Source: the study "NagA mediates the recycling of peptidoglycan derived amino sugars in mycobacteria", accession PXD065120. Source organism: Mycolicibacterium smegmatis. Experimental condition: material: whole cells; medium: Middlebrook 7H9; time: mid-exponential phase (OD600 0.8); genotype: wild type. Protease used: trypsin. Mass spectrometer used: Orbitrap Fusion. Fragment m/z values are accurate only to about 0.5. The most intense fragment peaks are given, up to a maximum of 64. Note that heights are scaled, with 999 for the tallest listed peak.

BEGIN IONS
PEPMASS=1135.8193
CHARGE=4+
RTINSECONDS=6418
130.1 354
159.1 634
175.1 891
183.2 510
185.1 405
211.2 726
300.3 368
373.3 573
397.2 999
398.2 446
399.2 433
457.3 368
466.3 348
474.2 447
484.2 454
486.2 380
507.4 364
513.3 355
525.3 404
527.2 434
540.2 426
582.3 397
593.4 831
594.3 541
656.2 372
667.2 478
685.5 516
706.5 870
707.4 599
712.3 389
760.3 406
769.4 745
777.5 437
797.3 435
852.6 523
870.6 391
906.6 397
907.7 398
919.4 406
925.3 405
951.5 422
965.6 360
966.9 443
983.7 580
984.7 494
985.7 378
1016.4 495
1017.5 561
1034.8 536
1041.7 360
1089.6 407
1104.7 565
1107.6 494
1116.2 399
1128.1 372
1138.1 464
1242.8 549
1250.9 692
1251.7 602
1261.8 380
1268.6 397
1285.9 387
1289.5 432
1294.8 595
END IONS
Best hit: GKLEDLLTIPLADSSLTWSPEEIHEEVDNNC(+57.02)QSILGYVVR (highly likely)
Elemental formula: C199H315N51O68S
Intensity explained: 22%
Bond coverage: 10 of 39
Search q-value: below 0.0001
Protein: Malate synthase G (glcB, I7FMS9)
Protein positions: 576-615
Species: Mycolicibacterium smegmatis
Neutral mass: 4539.248 Da
Identified fragments: imm W 159.1, y1 175.1, y3 373.3, y5 593.4, y6 706.5, b15++ 777.5, b8 870.6, y8 906.6, b9 983.7, y9 1034.8, y21++ 1250.9